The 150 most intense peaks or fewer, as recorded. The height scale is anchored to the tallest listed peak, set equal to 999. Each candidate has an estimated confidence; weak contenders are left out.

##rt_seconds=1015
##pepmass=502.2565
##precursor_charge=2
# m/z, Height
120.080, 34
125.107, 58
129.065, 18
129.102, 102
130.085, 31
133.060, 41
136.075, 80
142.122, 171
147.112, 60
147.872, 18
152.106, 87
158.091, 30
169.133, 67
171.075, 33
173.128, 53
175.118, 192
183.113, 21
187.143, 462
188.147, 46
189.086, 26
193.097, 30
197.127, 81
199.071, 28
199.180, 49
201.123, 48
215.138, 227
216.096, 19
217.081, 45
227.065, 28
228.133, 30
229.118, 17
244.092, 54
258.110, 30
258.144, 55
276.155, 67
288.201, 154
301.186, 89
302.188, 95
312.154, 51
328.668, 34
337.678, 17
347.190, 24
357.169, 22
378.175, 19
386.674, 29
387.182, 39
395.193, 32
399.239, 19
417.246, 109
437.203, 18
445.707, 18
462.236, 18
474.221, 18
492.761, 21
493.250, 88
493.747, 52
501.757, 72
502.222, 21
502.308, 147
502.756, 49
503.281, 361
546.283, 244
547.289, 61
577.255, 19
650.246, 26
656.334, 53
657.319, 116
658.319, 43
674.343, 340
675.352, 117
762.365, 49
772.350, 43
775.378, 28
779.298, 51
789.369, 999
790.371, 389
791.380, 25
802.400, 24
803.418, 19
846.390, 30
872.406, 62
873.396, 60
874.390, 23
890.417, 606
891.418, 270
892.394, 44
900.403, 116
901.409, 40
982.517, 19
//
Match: LTDQEELR (99%)
Modified residues: none; Calculated monoisotopic mass: 1002.4982 Da; Precursor mass error: +0.3 ppm; Protein match: RNA-binding protein RO60 (rop-1, Q27274); Order taken from the database: none
Ion assignments: 789.37 [y6] | 890.42 [y7] | 187.14 [a2] | 790.37 [y6 isotope] | 674.34 [y5] | 891.42 [y7 isotope] | 546.28 [y4] | 215.14 [b2] | 175.12 [y1] | 288.20 [y2] | 675.35 [y5 isotope] | 657.32 [y5-NH3] | 417.25 [y3] | 493.25 [p-H2O^2+] | 197.13 [b2-H2O] | 872.41 [y7-H2O] | 547.29 [y4 isotope] | 873.40 [y7-NH3] | 244.09 [internal-DQ] | 656.33 [y5-H2O] | 493.75 [p-H2O^2+ isotope] | 312.15 [b3-H2O] | 188.15 [a2 isotope] | 217.08 [internal-TD] | 772.35 [y6-NH3] | 658.32 [y5-NH3 isotope] | 328.67 [y5-H2O^2+] | 395.19 [y6^2+] | 158.09 [y1-NH3] | 386.67 [y6-NH3^2+] | 199.07 [internal-TD-H2O] | 189.09 [internal-TD-CO] | 791.38 [y6 2nd isotope] | 216.10 [internal-DQ-CO] | 437.20 [y7-NH3^2+] | 445.71 [y7^2+] | 337.68 [y5^2+]

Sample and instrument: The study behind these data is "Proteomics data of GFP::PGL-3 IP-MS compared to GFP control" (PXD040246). The sample was taken from Caenorhabditis elegans. Experimental condition: material: embryos; treatment: heat stress (26 °C); extract: GFP-Trap immunoprecipitation. The proteins were cleaved with trypsin. Run on Orbitrap Exploris 480, fragmented with HCD.